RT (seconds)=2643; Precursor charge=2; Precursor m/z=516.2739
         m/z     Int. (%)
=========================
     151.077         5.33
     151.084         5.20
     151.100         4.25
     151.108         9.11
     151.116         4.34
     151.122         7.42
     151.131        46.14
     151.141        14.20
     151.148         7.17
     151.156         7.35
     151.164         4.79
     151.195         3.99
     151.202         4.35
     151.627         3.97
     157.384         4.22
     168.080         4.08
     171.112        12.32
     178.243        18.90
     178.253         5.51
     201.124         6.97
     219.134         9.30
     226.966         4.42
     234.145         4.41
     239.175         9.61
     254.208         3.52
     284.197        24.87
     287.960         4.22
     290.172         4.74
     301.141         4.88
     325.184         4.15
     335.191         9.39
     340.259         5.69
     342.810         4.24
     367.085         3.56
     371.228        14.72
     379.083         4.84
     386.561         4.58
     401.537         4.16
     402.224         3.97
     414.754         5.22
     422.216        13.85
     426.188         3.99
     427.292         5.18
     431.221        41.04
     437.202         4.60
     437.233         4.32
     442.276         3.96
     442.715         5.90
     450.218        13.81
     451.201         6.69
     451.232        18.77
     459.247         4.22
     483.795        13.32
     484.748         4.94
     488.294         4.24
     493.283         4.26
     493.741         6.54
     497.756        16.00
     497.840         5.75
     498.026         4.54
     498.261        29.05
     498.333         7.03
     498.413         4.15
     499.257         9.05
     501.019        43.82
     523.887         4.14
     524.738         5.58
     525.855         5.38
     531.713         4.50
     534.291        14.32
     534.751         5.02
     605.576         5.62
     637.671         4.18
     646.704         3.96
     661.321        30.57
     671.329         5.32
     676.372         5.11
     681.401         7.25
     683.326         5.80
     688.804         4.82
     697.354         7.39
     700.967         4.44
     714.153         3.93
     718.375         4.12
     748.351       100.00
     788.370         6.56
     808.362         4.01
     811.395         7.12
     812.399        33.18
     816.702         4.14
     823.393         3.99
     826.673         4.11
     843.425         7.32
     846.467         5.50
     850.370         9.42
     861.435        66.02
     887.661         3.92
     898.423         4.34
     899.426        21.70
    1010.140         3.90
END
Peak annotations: 171.112: b2, 234.145: y2, 284.197: b3, 335.191: y3, 371.228: b4, 422.216: y7-H2O^2, 431.221: y7^2, 534.291: b5, 661.321: y5, 697.354: b6, 748.351: y6, 843.425: y7-H2O, 861.435: y7
Top hit: GLLSYYTSK, probability 99%
Mods: none | Formula: C48H74N10O15 | Monoisotopic mass: 1030.5335 Da | Precursor error: -0.3 ppm | Explained intensity: 34% | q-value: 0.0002 | Protein: Oxysterol-binding protein-related protein 9 (OSBPL9, Q96SU4) | Protein positions: 31-39 | Organism: Homo sapiens | Precursor neutral mass: 1030.533 Da

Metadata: The biological source of the sample is Homo sapiens. Conditions of this sample: material: CD34-enriched hematopoietic progenitor cells from mobilized blood; clinical group: benign (no hematological malignancy); extract: HLA class I peptides (W6/32 immunoaffinity); method: nano-LC-MS/MS, Orbitrap Fusion Lumos, CID, positive. Peptides analyzed as is, no protease digest. Fragmentation technique: CID.